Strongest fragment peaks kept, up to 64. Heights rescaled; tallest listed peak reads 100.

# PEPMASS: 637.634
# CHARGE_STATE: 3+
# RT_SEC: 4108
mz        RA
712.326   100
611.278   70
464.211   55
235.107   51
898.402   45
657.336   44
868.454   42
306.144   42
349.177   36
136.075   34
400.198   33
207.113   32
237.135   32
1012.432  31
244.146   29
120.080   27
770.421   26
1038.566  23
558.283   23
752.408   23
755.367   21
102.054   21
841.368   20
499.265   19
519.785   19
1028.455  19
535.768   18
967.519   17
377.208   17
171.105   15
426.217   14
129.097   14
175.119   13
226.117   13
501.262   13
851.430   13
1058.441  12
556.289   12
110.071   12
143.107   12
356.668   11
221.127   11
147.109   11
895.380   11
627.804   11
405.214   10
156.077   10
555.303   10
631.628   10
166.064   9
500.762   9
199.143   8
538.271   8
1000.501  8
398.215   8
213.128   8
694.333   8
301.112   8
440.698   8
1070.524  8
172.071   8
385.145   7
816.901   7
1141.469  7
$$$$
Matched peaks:
| m/z | ion |
|---|---|
| 102.054 | imm(E) |
| 110.071 | imm(H) |
| 120.080 | imm(F) |
| 136.075 | imm(Y) |
| 172.071 | internal NG |
| 175.119 | y1 |
| 237.135 | b2 |
| 301.112 | internal ENG |
| 306.144 | y5(2+) |
| 356.668 | y6(2+) |
| 400.198 | b3 |
| 440.698 | y8-H2O(2+) |
| 464.211 | y4 |
| 499.265 | b4 |
| 535.768 | b10(2+) |
| 538.271 | b5-H2O |
| 556.289 | b5 |
| 611.278 | y5 |
| 631.628 | precursor-H2O(3+) |
| 657.336 | b6 |
| 712.326 | y6 |
| 752.408 | b7-H2O |
| 770.421 | b7 |
| 841.368 | y7 |
| 898.402 | y8 |
| 1012.432 | y9 |
| 1070.524 | b10 |
| 1141.469 | y10 |
Top candidate: VHYVGTLENGETFDSSR
Match probability: 0.99
Modified residues: none; Explained intensity: 56%; Backbone bonds with an ion: 13 of 16; Precursor neutral mass: 1909.880 Da

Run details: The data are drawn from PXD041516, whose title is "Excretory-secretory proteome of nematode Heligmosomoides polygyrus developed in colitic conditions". The specimen is from Heligmosomoides polygyrus bakeri. Sample details: material: excretory-secretory products; time: L4 stage (6 days post infection). Cleaved with trypsin. Instrument used: LTQ Orbitrap Elite.